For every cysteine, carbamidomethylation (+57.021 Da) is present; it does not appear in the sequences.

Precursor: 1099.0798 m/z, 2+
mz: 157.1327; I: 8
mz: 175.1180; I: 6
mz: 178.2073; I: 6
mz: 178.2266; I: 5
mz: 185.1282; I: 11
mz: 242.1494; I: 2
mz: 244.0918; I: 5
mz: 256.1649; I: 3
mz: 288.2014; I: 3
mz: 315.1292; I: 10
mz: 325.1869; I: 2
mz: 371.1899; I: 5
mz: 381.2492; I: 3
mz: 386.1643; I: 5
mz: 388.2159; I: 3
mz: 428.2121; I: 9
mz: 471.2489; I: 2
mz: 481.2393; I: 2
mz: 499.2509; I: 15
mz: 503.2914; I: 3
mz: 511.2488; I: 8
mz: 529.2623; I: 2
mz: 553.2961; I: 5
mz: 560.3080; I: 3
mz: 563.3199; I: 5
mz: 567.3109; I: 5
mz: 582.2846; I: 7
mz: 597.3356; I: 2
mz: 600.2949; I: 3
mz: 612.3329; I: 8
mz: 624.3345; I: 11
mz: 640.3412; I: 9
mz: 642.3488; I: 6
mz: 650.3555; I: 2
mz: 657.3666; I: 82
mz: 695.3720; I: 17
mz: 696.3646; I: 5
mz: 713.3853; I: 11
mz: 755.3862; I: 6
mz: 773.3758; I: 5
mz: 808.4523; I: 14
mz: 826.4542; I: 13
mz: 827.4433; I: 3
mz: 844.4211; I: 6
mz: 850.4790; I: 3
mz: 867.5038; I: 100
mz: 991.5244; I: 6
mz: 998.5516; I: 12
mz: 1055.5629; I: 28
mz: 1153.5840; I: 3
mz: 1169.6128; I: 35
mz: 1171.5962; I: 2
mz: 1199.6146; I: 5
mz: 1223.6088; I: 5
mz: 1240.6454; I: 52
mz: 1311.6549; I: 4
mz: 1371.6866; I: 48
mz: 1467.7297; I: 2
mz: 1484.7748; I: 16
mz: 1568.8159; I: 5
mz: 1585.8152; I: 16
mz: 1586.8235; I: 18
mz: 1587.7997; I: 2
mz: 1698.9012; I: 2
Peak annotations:
y(1)	175.1180
y(2)	288.2014
y(5)	503.2914
y(6)	560.3080
y(7)	657.3666
y(9)	867.5038
y(10)	998.5516
y(11)	1055.5629
y(12)	1169.6128
y(13)	1240.6454
y(14)	1371.6866
y(15)	1484.7748
y(16)	1585.8152
y(17)	1698.9012
b(2)	185.1282
b(3)	256.1649
b(4)	371.1899
b(5)	499.2509
b(6)	612.3329
b(7)	713.3853
b(8)	826.4542
b(12)	1199.6146
y(7)-17	640.3412
y(9)-17	850.4790
y(13)-17	1223.6088
y(15)-17	1467.7297
b(5)-18	481.2393
b(7)-18	695.3720
b(7)-17	696.3646
b(8)-18	808.4523
a(2)	157.1327
a(5)	471.2489
a(12)	1171.5962
int QL	242.1494
int DQ	244.0918
int ADQ	315.1292
int LPGG	325.1869
int IADQ	428.2121
y(16)+i	1586.8235
Suggested sequence: AIADQLTLMANGMPLPGGGTLR (prob. 99%)
Formula: C94H161N27O29S2; Precursor mass error: +2.5 ppm; Backbone bonds with an ion: 17 of 21; Stretches of unproven order: A1-I2, P14-L15, G18-T20

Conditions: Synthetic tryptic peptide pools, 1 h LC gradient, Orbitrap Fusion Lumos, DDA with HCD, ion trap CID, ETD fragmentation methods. Conditions of this sample: run type: standard; material: synthetic tryptic peptide pool. Fragmentation: HCD. Material: synthetic peptides.